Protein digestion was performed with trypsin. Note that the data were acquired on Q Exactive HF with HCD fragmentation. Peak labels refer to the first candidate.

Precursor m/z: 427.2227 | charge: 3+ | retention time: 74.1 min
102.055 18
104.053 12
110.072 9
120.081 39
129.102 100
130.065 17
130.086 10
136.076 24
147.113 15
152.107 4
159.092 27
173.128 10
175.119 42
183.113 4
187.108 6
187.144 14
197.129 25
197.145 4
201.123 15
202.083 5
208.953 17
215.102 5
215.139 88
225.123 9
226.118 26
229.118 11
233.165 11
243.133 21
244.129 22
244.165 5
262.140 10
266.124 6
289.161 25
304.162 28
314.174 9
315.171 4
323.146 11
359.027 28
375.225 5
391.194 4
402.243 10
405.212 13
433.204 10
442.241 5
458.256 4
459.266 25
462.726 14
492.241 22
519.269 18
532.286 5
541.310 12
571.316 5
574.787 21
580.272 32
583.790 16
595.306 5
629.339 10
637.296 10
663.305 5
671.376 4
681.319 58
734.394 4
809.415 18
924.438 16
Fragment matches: imm. E (102.06); imm. F (120.08); y(1) (175.12); LD-CO internal (201.12); a(2) (215.14); b(2)-H2O (225.12); LD internal (229.12); b(2) (243.13); DK internal (244.13); y(2) (304.16); y(6)++ (405.21); y(3) (433.20); y(7)++ (462.73); y(8)++ (519.27); y(9)-H2O++ (574.79); y(4) (580.27); y(9)++ (583.79); y(5)-H2O (663.31); y(5) (681.32); y(6) (809.42); y(7) (924.44)
Sequence: LELDKTFEER, probability 99%
Molecular formula: C56H90N14O20 | Precursor error: +0.5 ppm | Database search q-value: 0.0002 | Observed mass: 1278.646 Da